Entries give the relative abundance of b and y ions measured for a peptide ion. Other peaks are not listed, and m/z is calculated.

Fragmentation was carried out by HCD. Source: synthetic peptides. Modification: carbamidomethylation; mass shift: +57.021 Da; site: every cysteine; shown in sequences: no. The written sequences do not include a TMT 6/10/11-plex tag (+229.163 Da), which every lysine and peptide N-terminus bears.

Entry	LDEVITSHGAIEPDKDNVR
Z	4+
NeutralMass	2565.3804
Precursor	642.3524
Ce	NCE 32
- 175.12 [7%] y1
- 388.23 [13%] y3
- 430.76 [24%] y5^2
- 458.28 [4%] b2
- 527.28 [38%] y12^3
- 536.80 [29%] y7^2
- 556.30 [11%] y13^3
- 562.81 [9%] b8^2
- 587.32 [16%] b3
- 589.98 [13%] y14^3
- 591.32 [18%] b9^2
- 601.32 [9%] y8^2
- 626.84 [18%] b10^2
- 627.67 [4%] y15^3
- 657.86 [18%] y9^2
- 660.70 [2%] y16^3
- 683.38 [7%] b11^2
- 686.39 [38%] b4
- 693.38 [20%] y10^2
- 721.89 [100%] y11^2
- 727.06 [9%] b16^3
- 747.90 [13%] b12^2
- 765.07 [2%] b17^3
- 790.42 [24%] y12^2
- 798.10 [2%] b18^3
- 799.48 [18%] b5
- 833.94 [18%] y13^2
- 853.94 [4%] b14^2
- 884.46 [16%] y14^2
- 900.52 [9%] b6
- 941.01 [2%] y15^2
- 987.56 [11%] b7
- 1072.59 [2%] y7

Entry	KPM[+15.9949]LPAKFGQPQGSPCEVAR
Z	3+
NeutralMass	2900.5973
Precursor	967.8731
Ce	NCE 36
- 175.12 [27%] y1
- 246.16 [4%] y2
- 294.22 [2%] b1^2
- 345.22 [14%] y3
- 416.26 [2%] b3^2
- 472.80 [3%] b4^2
- 474.27 [3%] y4
- 550.76 [5%] y10^2
- 587.43 [97%] b1
- 684.48 [2%] b2
- 731.35 [22%] y6
- 735.48 [8%] b7^2
- 809.01 [5%] b8^2
- 818.38 [7%] y7
- 831.52 [3%] b3
- 837.52 [5%] b9^2
- 875.40 [18%] y8
- 895.46 [12%] y14^2
- 901.55 [22%] b10^2
- 930.98 [2%] y15^2
- 944.60 [5%] b4
- 979.51 [42%] y16^2
- 1003.46 [6%] y9
- 1036.05 [9%] y17^2
- 1042.62 [3%] b13^2
- 1086.13 [6%] b14^2
- 1100.52 [100%] y10
- 1158.10 [21%] y19^2
- 1228.57 [5%] y11
- 1285.60 [25%] y12
- 1328.73 [2%] b18^2
- 1364.25 [3%] b19^2
- 1432.66 [18%] y13
- 1789.92 [2%] y14

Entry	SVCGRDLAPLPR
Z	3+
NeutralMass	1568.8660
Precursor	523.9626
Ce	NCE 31
- 175.12 [26%] y1
- 241.66 [10%] y4^2
- 272.17 [10%] y2
- 277.18 [2%] y5^2
- 317.20 [4%] b1
- 385.26 [2%] y3
- 395.22 [20%] b5^2
- 416.27 [9%] b2
- 452.73 [58%] b6^2
- 469.28 [1%] y8^2
- 482.31 [58%] y4
- 497.79 [5%] y9^2
- 509.27 [13%] b7^2
- 544.79 [39%] b8^2
- 553.35 [25%] y5
- 576.30 [10%] b3
- 577.81 [3%] y10^2
- 593.32 [23%] b9^2
- 627.34 [7%] y11^2
- 633.32 [6%] b4
- 649.86 [100%] b10^2
- 666.43 [34%] y6
- 698.38 [15%] b11^2
- 781.46 [21%] y7
- 1088.57 [4%] b8

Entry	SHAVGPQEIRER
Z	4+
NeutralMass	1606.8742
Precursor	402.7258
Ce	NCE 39
- 175.12 [30%] y1
- 227.63 [100%] b2^2
- 263.15 [20%] b3^2
- 287.18 [29%] y4^2
- 304.16 [10%] y2
- 309.84 [4%] y7^3
- 312.69 [2%] b4^2
- 317.20 [38%] b1
- 341.20 [9%] b5^2
- 351.70 [3%] y5^2
- 415.73 [9%] y6^2
- 454.26 [80%] b2
- 460.26 [2%] y3
- 464.25 [27%] y7^2
- 492.76 [84%] y8^2
- 525.30 [22%] b3
- 542.30 [26%] y9^2
- 573.35 [3%] y4
- 577.82 [9%] y10^2
- 624.37 [3%] b4
- 681.39 [4%] b5
- 702.39 [2%] y5
- 830.45 [2%] y6
- 927.50 [2%] y7

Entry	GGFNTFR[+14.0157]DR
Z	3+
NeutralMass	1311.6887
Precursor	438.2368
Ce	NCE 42
- 175.12 [100%] y1
- 230.63 [2%] y3^2
- 287.19 [16%] b1
- 290.15 [29%] y2
- 304.17 [7%] y4^2
- 344.21 [96%] b2
- 354.69 [3%] y5^2
- 411.71 [2%] y6^2
- 485.25 [3%] y7^2
- 491.28 [59%] b3
- 513.76 [5%] y8^2
- 569.80 [5%] b8^2
- 605.32 [37%] b4
- 706.37 [8%] b5

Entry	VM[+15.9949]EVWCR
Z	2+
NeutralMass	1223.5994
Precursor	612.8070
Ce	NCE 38
- 175.12 [100%] y1
- 329.24 [74%] b1
- 335.15 [16%] y2
- 476.27 [9%] b2
- 521.23 [18%] y3
- 620.30 [58%] y4
- 704.39 [37%] b4
- 749.34 [19%] y5
- 890.46 [13%] b5
- 896.38 [3%] y6
- 1050.49 [4%] b6

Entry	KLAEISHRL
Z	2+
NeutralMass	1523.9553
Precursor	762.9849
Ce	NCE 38
- 288.20 [24%] y2
- 425.26 [26%] y3
- 450.80 [38%] b4^2
- 507.34 [27%] b5^2
- 512.29 [42%] y4
- 550.86 [81%] b6^2
- 587.43 [74%] b1
- 619.39 [33%] b7^2
- 625.38 [71%] y5
- 697.44 [100%] b8^2
- 700.51 [23%] b2
- 771.55 [28%] b3
- 825.46 [39%] y7
- 900.59 [93%] b4
- 938.54 [45%] y8
- 1013.68 [44%] b5
- 1100.71 [50%] b6
- 1237.77 [23%] b7

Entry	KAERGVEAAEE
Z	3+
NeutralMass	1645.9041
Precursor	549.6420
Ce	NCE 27
- 148.06 [75%] y1
- 614.87 [25%] b7^2
- 650.39 [50%] b8^2
- 685.91 [100%] b9^2
- 750.43 [100%] b10^2

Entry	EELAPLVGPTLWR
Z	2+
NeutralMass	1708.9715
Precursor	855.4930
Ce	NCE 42
- 175.12 [29%] y1
- 359.21 [43%] b1
- 361.20 [7%] y2
- 488.26 [100%] b2
- 601.34 [61%] b3
- 672.38 [89%] y5
- 729.40 [12%] y6
- 769.43 [9%] b5
- 882.51 [34%] b6
- 981.58 [14%] b7
- 1038.61 [45%] y9
- 1109.65 [10%] y10
- 1222.73 [15%] y11
- 1351.77 [9%] y12

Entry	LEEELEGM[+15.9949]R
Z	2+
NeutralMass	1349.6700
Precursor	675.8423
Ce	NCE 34
- 175.12 [50%] y1
- 343.25 [33%] b1
- 379.18 [7%] y3
- 472.30 [35%] b2
- 601.34 [46%] b3
- 621.30 [2%] y5
- 730.38 [100%] b4
- 750.35 [1%] y6
- 843.47 [52%] b5
- 879.39 [1%] y7
- 972.51 [46%] b6
- 1008.43 [2%] y8
- 1029.53 [30%] b7

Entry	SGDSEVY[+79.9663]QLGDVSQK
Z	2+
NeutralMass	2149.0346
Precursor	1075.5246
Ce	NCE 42
- 317.20 [23%] b1
- 374.22 [14%] b2
- 376.28 [71%] y1
- 489.25 [100%] b3
- 504.33 [21%] y2
- 576.28 [20%] b4
- 591.37 [38%] y3
- 690.43 [25%] y4
- 705.33 [66%] b5
- 804.39 [28%] b6
- 862.48 [14%] y6
- 975.57 [5%] y7
- 1047.42 [10%] b7
- 1175.48 [6%] b8